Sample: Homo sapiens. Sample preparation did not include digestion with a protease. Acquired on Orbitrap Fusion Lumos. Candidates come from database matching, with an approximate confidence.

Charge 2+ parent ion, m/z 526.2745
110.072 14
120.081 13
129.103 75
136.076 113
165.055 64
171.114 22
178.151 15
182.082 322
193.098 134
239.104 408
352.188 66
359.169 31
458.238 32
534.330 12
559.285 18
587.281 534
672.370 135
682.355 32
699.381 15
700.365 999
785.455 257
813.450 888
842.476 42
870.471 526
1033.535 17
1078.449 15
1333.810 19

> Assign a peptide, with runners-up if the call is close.
RSDVEILGY (very strong, 99%)

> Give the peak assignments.
b6 = 700.365 | b7 = 813.450 | b5 = 587.281 | b8 = 870.471 | y2 = 239.104 | y1 = 182.082 | a7 = 785.455 | a6 = 672.370 | Y immonium = 136.076 | y3 = 352.188 | a8 = 842.476 | b6-H2O = 682.355 | b4 = 458.238 | b3 = 359.169 | int. LG = 171.114 | a5 = 559.285

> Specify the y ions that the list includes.
y1, y2 and y3.

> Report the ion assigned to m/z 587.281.
The peak at m/z 587.281 is the ion b5, which here means the first 5 residues (RSDVE), charge 1+.